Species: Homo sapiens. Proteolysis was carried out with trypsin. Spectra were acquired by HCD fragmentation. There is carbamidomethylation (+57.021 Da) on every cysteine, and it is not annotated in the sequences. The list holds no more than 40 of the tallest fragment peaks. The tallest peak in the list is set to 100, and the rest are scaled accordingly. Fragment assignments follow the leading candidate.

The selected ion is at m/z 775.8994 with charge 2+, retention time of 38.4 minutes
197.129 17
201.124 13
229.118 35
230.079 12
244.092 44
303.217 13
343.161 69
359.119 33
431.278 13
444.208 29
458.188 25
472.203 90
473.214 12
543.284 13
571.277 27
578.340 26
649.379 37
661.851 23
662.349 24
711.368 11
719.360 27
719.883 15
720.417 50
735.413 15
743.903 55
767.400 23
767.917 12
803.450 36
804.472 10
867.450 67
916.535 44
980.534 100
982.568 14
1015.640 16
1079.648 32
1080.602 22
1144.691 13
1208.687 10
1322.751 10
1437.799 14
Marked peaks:
303.217	y2
431.278	y3
578.340	y4
649.379	y5
720.417	y6
867.450	y7
980.534	y8
661.851	y11²⁺
719.360	y12²⁺
229.118	b2
343.161	b3
472.203	b4
571.277	b5
803.450	y7-CH4SO
916.535	y8-CH4SO
201.124	a2
444.208	a4
743.903	p-CH4SO²⁺
767.400	p-NH3²⁺
230.079	internal DN
244.092	internal NE
359.119	internal DNE
458.188	internal DNEV
662.349	y11²⁺ isotope
Peptide: IDNEVLM(ox)AAFQRK
Conf.: 0.99
Elemental formula: C67H111N19O21S
Monoisotopic mass: 1549.7923 Da
Precursor error: -5.2 ppm
Intensity explained: 80%
Taxon: Homo sapiens
Observed mass: 1549.784 Da
Residues whose order the peaks leave open: R12-K13